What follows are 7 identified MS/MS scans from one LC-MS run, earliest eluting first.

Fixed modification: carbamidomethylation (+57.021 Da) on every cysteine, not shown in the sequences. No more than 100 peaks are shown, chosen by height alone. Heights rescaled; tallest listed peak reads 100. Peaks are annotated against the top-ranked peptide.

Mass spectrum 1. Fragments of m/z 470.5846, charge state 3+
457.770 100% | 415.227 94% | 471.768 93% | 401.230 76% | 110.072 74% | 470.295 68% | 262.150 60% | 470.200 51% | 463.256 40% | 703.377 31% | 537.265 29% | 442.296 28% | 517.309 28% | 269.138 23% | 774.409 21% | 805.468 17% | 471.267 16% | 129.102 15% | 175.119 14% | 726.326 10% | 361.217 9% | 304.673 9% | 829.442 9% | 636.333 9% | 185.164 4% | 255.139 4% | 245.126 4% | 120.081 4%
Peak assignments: 175.119 = y1; 262.150 = y2; 361.217 = y3; 517.309 = y5; 703.377 = y7; 774.409 = y8; 537.265 = b4; 269.138 = b4²⁺; 636.333 = b5; 245.126 = y2-NH3; 110.072 = imm. H
Peptide matches:
  RHGWVAGEGVVSR | high
Cleavages seen: 7 of 12
Source protein: Membrane-bound lytic murein transglycosylase B (mltB, Q88DM0)
Protein's organism: Pseudomonas putida

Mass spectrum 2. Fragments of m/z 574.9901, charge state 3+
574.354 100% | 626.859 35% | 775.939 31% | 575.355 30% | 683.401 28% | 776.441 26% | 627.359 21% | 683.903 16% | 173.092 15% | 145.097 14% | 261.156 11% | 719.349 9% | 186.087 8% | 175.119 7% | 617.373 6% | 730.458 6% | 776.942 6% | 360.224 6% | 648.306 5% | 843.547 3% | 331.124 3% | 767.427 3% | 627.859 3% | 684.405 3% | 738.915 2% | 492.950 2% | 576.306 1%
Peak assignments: 175.119 = y1; 617.373 = y5; 730.458 = y6; 843.547 = y7; 626.859 = y11²⁺; 683.401 = y12²⁺; 775.939 = y14²⁺; 173.092 = b2; 738.915 = y13-NH3²⁺; 767.427 = y14-NH3²⁺; 145.097 = a2; 186.087 = internal-GQ; 627.359 = y11²⁺ iso1; 627.859 = y11²⁺ iso2; 683.903 = y12²⁺ iso1; 684.405 = y12²⁺ iso2; 776.441 = y14²⁺ iso1; 776.942 = y14²⁺ iso2
Peptide matches:
  ATGQLGQSHLLSQVKR | fairly high
Cleavages seen: 7 of 15
Source protein: Large ribosomal subunit protein uL29 (rpmC, Q88QM7)
Protein's organism: Pseudomonas putida

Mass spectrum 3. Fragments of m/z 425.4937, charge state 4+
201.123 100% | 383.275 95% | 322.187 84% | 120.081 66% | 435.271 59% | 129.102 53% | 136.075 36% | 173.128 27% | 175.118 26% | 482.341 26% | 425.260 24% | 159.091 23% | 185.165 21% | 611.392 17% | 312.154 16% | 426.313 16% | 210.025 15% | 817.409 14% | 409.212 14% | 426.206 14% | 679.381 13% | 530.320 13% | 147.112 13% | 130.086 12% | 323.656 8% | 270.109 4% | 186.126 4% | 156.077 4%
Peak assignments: 147.112 = y1; 817.409 = y7; 409.212 = y7²⁺; 383.275 = b3; 482.341 = b4; 611.392 = b5; 129.102 = y1-H2O; 130.086 = y1-NH3; 120.081 = imm. F
Peptide matches:
  RLIVEASIVDAFTHK | fairly high
Cleavages seen: 5 of 14
Source protein: NAD+-dependent succinate semialdehyde dehydrogenase (sad-II, Q88I50)
Protein's organism: Pseudomonas putida

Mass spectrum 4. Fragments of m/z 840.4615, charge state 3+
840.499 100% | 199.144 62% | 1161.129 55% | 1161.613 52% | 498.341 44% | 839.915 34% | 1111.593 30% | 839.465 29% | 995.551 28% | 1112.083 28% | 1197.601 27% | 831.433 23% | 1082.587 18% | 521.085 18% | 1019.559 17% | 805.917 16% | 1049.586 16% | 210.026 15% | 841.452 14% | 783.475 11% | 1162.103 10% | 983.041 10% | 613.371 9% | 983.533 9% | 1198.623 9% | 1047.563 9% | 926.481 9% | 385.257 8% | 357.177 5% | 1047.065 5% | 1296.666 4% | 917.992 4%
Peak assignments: 385.257 = y3; 498.341 = y4; 613.371 = y5; 783.475 = y7; 995.551 = y9; 1082.587 = y10; 1197.601 = y11; 1296.666 = y12; 805.917 = y15²⁺; 926.481 = y17²⁺; 983.041 = y18²⁺; 1047.065 = y19²⁺; 1111.593 = y20²⁺; 1161.129 = y21²⁺; 199.144 = b2; 917.992 = y17-NH3²⁺; 357.177 = internal-VEQ; 1047.563 = y19²⁺ iso1
Peptide matches:
  VVVEQLQLGEKVDSPDAVDLPIR | high
Cleavages seen: 14 of 22
Source protein: DUF748 domain-containing protein (PP_4704, Q88DW4)
Protein's organism: Pseudomonas putida

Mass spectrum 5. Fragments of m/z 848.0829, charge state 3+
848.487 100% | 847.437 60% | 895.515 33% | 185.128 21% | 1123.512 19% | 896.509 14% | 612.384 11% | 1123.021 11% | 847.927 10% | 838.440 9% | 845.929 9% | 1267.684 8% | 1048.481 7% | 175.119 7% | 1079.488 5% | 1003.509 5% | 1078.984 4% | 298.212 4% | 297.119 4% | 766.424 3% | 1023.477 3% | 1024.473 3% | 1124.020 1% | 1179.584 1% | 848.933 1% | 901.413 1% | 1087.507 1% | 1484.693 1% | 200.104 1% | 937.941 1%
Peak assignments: 175.119 = y1; 901.413 = y8; 1048.481 = y9; 1484.693 = y13; 1023.477 = y18²⁺; 1087.507 = y19²⁺; 1123.021 = y20²⁺; 1179.584 = y21²⁺; 185.128 = b2; 298.212 = b3; 1078.984 = y19-NH3²⁺; 1079.488 = y19-NH3²⁺ iso1
Peptide matches:
  ALIAQGDFLEHAEVFGNFYGTSR | fairly high
Cleavages seen: 8 of 22
Source protein: Guanylate kinase (gmk, Q88C87)
Protein's organism: Pseudomonas putida

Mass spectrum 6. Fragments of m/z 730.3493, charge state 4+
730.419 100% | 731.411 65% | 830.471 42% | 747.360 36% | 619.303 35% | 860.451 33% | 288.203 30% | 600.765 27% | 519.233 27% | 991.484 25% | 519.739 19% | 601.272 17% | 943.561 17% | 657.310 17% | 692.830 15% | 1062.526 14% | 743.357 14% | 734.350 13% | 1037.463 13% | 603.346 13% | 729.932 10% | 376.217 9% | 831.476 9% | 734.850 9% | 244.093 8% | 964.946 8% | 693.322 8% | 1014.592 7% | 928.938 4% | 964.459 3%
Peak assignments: 288.203 = y2; 619.303 = y5; 747.360 = y6; 860.451 = y7; 991.484 = y8; 1062.526 = y9; 1037.463 = b9; 519.233 = b9²⁺; 600.765 = b10²⁺; 657.310 = b11²⁺; 692.830 = b12²⁺; 743.357 = b13²⁺; 928.938 = b16²⁺; 964.459 = b17²⁺; 734.350 = b13-H2O²⁺; 519.739 = b9²⁺ iso1; 601.272 = b10²⁺ iso1; 734.850 = b13-H2O²⁺ iso1
Peptide matches:
  DHRIDDGLDYIATWNAAMLQSEDLR | fairly high
Cleavages seen: 11 of 24
Source protein: Enoyl-CoA hydratase/isomerase family protein (PP_4030, Q88FQ7)
Protein's organism: Pseudomonas putida

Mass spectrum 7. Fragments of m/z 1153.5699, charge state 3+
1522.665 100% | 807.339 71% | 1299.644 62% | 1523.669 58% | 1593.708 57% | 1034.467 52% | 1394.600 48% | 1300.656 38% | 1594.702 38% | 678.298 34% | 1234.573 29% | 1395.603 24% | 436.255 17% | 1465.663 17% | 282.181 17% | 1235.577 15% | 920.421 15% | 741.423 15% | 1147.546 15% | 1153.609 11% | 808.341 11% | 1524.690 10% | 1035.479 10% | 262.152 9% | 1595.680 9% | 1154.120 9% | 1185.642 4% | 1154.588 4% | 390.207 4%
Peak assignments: 262.152 = y2; 390.207 = y3; 678.298 = y5; 807.339 = y6; 920.421 = y7; 1034.467 = y8; 1147.546 = y9; 1234.573 = y10; 1394.600 = y11; 1465.663 = y12; 1522.665 = y13; 1593.708 = y14; 741.423 = b7; 1299.644 = b14; 282.181 = internal-PLA; 808.341 = y6 iso1; 1035.479 = y8 iso1; 1235.577 = y10 iso1; 1300.656 = b14 iso1; 1395.603 = y11 iso1; 1523.669 = y13 iso1; 1594.702 = y14 iso1
Peptide matches:
  WVLTAGLGGMGGAQPLAATLAGACSLNIECQQSR | fairly high
Cleavages seen: 14 of 33
Source protein: Urocanate hydratase (hutU, Q88CZ6)
Protein's organism: Pseudomonas putida

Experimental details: organism=Pseudomonas putida KT2440. The sample: strain: PaW85 (KT2440 isogenic); material: whole cells; genotype: truA deletion; medium: M9 glucose + casamino acids; time: mid-log phase. Protease used: trypsin. These spectra were measured on LTQ Orbitrap XL.